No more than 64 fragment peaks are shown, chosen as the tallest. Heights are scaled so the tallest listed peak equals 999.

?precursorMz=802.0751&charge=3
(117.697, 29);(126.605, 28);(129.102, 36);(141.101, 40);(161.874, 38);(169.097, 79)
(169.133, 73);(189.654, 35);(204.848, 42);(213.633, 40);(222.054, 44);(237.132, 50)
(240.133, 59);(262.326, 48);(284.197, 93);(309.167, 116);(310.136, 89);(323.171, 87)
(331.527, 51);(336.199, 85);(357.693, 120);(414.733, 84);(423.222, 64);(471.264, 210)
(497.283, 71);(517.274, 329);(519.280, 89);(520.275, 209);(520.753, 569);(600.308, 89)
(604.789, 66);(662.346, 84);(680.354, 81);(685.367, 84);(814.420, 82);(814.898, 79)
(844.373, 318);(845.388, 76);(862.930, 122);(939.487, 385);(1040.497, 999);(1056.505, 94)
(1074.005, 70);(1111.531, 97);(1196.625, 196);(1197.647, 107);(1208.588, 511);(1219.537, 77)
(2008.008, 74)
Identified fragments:
mz,ion
471.264,y4
600.308,y5
844.373,y7
1040.497,y9
520.753,y9++
1111.531,y10
1208.588,y11
604.789,y11++
862.930,y16++
680.354,b7
1196.625,b12
240.133,b3-H2O
662.346,b7-H2O
141.101,internal-PA-CO
169.097,internal-PA
310.136,internal-PPD
323.171,internal-PPQ
423.222,internal-PPDL
517.274,internal-PPPPQ
520.275,internal-PPDLP
Rank 1: ASVPPDLPPPPQPAPVDEEPQAR
Probability correct: 90%
Also possible: none found
Calculated mass: 2403.2070 Da | Matched intensity: 65% | Cleavages seen: 7 of 22 | Species: Homo sapiens

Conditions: Sampled organism(s): Homo sapiens. The sample was digested using trypsin. Frag. method: HCD.